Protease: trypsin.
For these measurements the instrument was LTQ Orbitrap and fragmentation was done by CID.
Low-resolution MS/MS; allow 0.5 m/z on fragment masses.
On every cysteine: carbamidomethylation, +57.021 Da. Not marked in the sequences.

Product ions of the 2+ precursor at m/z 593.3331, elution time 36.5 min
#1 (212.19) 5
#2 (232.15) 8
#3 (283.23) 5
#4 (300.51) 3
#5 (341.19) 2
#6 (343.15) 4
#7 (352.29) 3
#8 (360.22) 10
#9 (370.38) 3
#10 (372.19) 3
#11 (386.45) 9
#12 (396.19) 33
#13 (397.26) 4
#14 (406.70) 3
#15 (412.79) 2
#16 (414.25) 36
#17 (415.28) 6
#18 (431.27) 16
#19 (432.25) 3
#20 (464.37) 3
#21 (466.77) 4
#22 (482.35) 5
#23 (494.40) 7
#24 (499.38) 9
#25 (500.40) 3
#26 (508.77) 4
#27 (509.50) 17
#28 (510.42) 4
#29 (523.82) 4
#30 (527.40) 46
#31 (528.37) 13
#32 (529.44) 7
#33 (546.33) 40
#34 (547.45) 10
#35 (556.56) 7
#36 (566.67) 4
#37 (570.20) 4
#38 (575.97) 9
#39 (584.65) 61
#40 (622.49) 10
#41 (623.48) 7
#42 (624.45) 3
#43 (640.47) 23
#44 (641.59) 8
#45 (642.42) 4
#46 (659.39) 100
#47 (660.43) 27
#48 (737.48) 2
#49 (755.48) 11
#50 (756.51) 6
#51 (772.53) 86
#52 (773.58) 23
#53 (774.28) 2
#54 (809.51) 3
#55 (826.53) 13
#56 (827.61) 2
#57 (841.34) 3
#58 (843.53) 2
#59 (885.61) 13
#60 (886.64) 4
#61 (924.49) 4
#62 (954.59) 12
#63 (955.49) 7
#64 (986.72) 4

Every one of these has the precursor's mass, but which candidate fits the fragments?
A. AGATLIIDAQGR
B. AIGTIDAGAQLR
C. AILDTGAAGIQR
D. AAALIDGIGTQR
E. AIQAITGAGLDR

A, AGATLIIDAQGR.

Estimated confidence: 99%
Fragment assignments: 232.15: y2; 283.23: b4-H2O; 343.15: y3-NH3; 360.22: y3; 396.19: b5-H2O; 397.26: b5-H2O M+1; 414.25: b5; 415.28: b5 M+1; 431.27: y4; 432.25: y4 M+1; 499.38: a6; 509.50: b6-H2O; 510.42: b6-H2O M+1; 527.40: b6; 528.37: b6 M+1; 546.33: y5; 547.45: y5 M+1; 584.65: parent-H2O^2+; 622.49: b7-H2O; 640.47: b7; 641.59: b7 M+1; 659.39: y6; 660.43: y6 M+1; 737.48: b8-H2O; 755.48: b8; 756.51: b8 M+1; 772.53: y7; 773.58: y7 M+1; 826.53: b9; 827.61: b9 M+1; 885.61: y8; 886.64: y8 M+1; 954.59: b10; 955.49: b10 M+1; 986.72: y9